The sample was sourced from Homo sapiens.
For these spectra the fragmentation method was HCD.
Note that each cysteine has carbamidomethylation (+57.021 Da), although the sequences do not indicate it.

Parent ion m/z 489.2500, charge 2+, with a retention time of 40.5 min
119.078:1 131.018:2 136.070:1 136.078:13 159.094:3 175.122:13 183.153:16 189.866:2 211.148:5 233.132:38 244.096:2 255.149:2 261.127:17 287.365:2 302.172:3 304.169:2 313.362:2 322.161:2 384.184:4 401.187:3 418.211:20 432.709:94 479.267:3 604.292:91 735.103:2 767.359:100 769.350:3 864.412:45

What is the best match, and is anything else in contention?
LPYWNER
Match confidence: 0.99

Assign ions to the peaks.
y1 = 175.122; y2 = 304.169; y3 = 418.211; y4 = 604.292; y5 = 767.359; y5^2 = 384.184; y6 = 864.412; y6^2 = 432.709; b2 = 211.148; y3-NH3 = 401.187; a2 = 183.153; PY-CO internal = 233.132; NE internal = 244.096; PY internal = 261.127; immonium Y = 136.078; immonium W = 159.094

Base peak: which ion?
m/z 767.359 = y5; the last 5 residues (YWNER), charge 1+.

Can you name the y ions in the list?
y1, y2, y3, y4, y5 and y6.